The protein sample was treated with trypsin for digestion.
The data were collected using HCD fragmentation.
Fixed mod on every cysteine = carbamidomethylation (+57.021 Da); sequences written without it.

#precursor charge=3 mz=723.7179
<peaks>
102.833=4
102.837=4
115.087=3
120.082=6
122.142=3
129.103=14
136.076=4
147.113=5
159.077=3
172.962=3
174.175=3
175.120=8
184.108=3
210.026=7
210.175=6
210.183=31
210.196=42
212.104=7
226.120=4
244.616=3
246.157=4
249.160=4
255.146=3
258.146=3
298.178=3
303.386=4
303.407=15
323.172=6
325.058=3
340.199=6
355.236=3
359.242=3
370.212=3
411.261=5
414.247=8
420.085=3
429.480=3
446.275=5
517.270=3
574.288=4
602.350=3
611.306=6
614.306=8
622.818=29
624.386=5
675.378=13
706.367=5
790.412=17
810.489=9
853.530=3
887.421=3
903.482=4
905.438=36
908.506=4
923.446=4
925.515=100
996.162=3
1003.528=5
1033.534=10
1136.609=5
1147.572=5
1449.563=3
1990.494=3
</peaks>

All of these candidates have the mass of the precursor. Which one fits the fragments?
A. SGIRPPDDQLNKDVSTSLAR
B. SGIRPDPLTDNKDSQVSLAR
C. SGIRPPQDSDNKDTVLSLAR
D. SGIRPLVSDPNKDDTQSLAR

D, peptide SGIRPLVSDPNKDDTQSLAR.

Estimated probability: 99%
Peak identities: 175.120 -> y_1 +R, 246.157 -> y_2 +A, 359.242 -> y_3 +L, 446.275 -> y_4 +S, 675.378 -> y_6 +TQ, 790.412 -> y_7 +D, 905.438 -> y_8 +D, 1033.534 -> y_9 +K, 517.270 -> y_9++, 1147.572 -> y_10 +N, 574.288 -> y_10++, 622.818 -> y_11++ +P, 258.146 -> b_3 +SGI, 414.247 -> b_4 +R, 624.386 -> b_6 +PL, 810.489 -> b_8 +VS, 925.515 -> b_9 +D, 1136.609 -> b_11 +PN, 887.421 -> y_8-H2O, 614.306 -> y_11-NH3++, 184.108 -> internal PN-CO, 212.104 -> internal PN, 340.199 -> internal PNK